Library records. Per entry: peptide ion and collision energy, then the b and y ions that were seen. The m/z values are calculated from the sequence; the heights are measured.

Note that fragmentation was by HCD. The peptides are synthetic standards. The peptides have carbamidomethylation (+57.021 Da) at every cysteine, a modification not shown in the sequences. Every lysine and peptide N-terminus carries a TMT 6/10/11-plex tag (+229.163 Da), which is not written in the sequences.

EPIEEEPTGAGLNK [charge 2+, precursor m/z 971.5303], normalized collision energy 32
359.213 ... 100 (b1)
376.276 ... 19 (y1)
456.266 ... 9 (b2)
490.319 ... 21 (y2)
493.795 ... 4 (y8++)
569.350 ... 15 (b3)
603.403 ... 7 (y3)
660.424 ... 23 (y4)
698.392 ... 20 (b4)
731.461 ... 8 (y5)
788.483 ... 15 (y6)
792.428 ... 11 (y13++)
827.435 ... 21 (b5)
889.530 ... 6 (y7)
956.477 ... 38 (b6)
986.583 ... 70 (y8)
1053.530 ... 2 (b7)
1115.626 ... 13 (y9)
1154.578 ... 3 (b8)
1211.599 ... 3 (b9)
1244.668 ... 11 (y10)
1282.636 ... 5 (b10)
1339.658 ... 3 (b11)
1373.711 ... 9 (y11)
1452.742 ... 3 (b12)
1486.795 ... 2 (y12)
1566.785 ... 6 (b13)
1583.848 ... 28 (y13)

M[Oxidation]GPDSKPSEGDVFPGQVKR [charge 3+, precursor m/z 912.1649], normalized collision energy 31
175.119 ... 21 (y1)
377.206 ... 17 (b1)
434.227 ... 5 (b2)
457.293 ... 23 (y6++)
530.827 ... 9 (y7++)
532.377 ... 2 (y2)
545.802 ... 18 (b6++)
580.361 ... 84 (y8++)
631.445 ... 2 (y3)
646.307 ... 41 (b4)
666.385 ... 17 (y10++)
702.366 ... 18 (b9++)
730.907 ... 4 (y11++)
733.339 ... 4 (b5)
788.390 ... 45 (b11++)
816.525 ... 3 (y5)
822.949 ... 23 (y13++)
837.924 ... 11 (b12++)
913.578 ... 43 (y6)
1001.578 ... 12 (y14++)
1045.094 ... 100 (y15++)
1060.646 ... 14 (y7)
1090.597 ... 8 (b6)
1102.607 ... 4 (y16++)
1151.134 ... 17 (y17++)
1159.715 ... 40 (y8)
1179.645 ... 39 (y18++)
1274.742 ... 6 (y9)
1280.688 ... 18 (b18++)
1331.763 ... 14 (y10)
1403.724 ... 3 (b9)
1575.772 ... 10 (b11)
1644.891 ... 17 (y13)

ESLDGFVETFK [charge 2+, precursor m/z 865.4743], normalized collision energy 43
359.213 ... 98 (b1)
376.276 ... 88 (y1)
446.245 ... 67 (b2)
523.344 ... 40 (y2)
559.329 ... 22 (b3)
624.392 ... 43 (y3)
674.356 ... 100 (b4)
731.377 ... 40 (b5)
753.434 ... 26 (y4)
852.503 ... 14 (y5)
878.446 ... 45 (b6)
977.514 ... 17 (b7)
999.571 ... 3 (y6)
1056.593 ... 21 (y7)
1106.557 ... 16 (b8)
1171.620 ... 6 (y8)
1207.604 ... 6 (b9)
1284.704 ... 2 (y9)
1354.673 ... 2 (b10)
1371.736 ... 5 (y10)

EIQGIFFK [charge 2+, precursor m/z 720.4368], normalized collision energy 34
359.213 ... 100 (b1)
376.276 ... 48 (y1)
472.297 ... 43 (b2)
523.344 ... 38 (y2)
600.355 ... 41 (b3)
657.377 ... 56 (b4)
670.413 ... 60 (y3)
770.461 ... 44 (b5)
783.497 ... 10 (y4)
840.518 ... 40 (y5)
917.529 ... 25 (b6)
968.577 ... 27 (y6)
1064.598 ... 13 (b7)
1081.661 ... 23 (y7)

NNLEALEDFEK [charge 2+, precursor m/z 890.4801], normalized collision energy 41
344.213 ... 75 (b1)
376.276 ... 65 (y1)
458.256 ... 100 (b2)
505.318 ... 19 (y2)
571.340 ... 39 (b3)
652.387 ... 37 (y3)
700.383 ... 68 (b4)
767.414 ... 13 (y4)
771.420 ... 36 (b5)
884.504 ... 10 (b6)
896.456 ... 7 (y5)
1009.540 ... 6 (y6)
1013.547 ... 6 (b7)
1080.578 ... 6 (y7)
1128.573 ... 12 (b8)
1209.620 ... 3 (y8)
1275.642 ... 1 (b9)
1322.704 ... 1 (y9)
1404.684 ... 1 (b10)

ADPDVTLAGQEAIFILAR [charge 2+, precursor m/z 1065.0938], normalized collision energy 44
175.119 ... 24 (y1)
246.156 ... 5 (y2)
301.207 ... 28 (b1)
359.240 ... 5 (y3)
416.234 ... 100 (b2)
472.324 ... 5 (y4)
619.393 ... 5 (y5)
628.314 ... 44 (b4)
727.382 ... 13 (b5)
732.477 ... 3 (y6)
803.514 ... 15 (y7)
828.430 ... 19 (b6)
932.556 ... 2 (y8)
941.514 ... 10 (b7)
1012.551 ... 10 (b8)
1060.615 ... 2 (y9)
1069.573 ... 5 (b9)
1117.636 ... 7 (y10)
1188.674 ... 8 (y11)
1197.631 ... 2 (b10)
1301.758 ... 5 (y12)
1326.674 ... 3 (b11)
1397.711 ... 2 (b12)
1402.805 ... 7 (y13)
1501.874 ... 12 (y14)
1616.901 ... 2 (y15)
1713.953 ... 16 (y16)

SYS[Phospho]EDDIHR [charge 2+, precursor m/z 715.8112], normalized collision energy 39
175.119 ... 100 (y1)
312.178 ... 17 (y2)
317.202 ... 29 (b1)
425.262 ... 91 (y3)
480.266 ... 15 (b2)
540.289 ... 39 (y4)
655.316 ... 10 (y5)
784.358 ... 6 (y6)
1006.360 ... 3 (b6)